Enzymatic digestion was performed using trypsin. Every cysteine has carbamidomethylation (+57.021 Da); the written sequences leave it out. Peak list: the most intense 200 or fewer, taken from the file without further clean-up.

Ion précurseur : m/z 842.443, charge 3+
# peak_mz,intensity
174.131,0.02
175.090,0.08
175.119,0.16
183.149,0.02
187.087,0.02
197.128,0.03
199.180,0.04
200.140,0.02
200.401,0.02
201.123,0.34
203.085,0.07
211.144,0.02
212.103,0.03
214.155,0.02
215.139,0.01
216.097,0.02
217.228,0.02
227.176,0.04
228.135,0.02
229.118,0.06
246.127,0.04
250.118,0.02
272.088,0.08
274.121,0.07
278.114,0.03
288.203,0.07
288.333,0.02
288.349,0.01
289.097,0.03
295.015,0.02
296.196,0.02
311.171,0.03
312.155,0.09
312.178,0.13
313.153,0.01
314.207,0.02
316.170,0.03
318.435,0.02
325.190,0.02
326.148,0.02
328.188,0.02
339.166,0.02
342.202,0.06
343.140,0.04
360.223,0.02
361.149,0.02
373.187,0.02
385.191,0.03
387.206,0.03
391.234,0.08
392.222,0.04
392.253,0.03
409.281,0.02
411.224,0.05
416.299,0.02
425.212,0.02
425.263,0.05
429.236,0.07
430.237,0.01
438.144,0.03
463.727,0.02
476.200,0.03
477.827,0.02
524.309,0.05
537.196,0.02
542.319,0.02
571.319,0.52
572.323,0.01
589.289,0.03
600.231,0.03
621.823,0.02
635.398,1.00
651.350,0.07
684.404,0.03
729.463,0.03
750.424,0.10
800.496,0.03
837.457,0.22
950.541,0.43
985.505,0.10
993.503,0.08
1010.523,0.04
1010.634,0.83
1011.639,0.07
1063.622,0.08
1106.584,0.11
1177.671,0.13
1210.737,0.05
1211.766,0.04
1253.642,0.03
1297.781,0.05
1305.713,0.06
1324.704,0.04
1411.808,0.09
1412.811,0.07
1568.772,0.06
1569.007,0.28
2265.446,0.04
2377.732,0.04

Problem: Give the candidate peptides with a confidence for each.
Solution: TVLDLINYCQQNILSDPLIHR (0.99)

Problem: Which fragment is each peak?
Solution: y1 175.119 | internal PL-CO 183.149 | internal LI-CO 199.180 | internal IN-CO 200.140 | b2 201.123 | internal PL 211.144 | internal LI 227.176 | internal IN 228.135 | internal LD 229.118 | internal NY-CO 250.118 | internal NY 278.114 | internal CQ 289.097 | b3-H2O 296.196 | y2 312.178 | b3 314.207 | internal VLD 328.188 | internal LDL 342.202 | b4-H2O 411.224 | y3 425.263 | b4 429.236 | b4 isotope 430.237 | internal NYC 438.144 | b5-H2O 524.309 | b5 542.319 | y5 635.398 | y6 750.424 | y7 837.457 | y8 950.541 | y9 1063.622 | y10 1177.671 | y11 1305.713

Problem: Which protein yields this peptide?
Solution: G protein gamma domain-containing protein (c3996_g1_i1, A0A146MII8), residues 71 to 91 (other genes whose proteins hold it: 2).

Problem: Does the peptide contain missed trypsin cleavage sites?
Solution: No missed sites.

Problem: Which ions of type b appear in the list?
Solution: b2, b3, b4 and b5.

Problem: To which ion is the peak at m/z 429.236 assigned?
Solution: It is b4 at m/z 429.236: the first 4 residues (TVLD), charge 1+.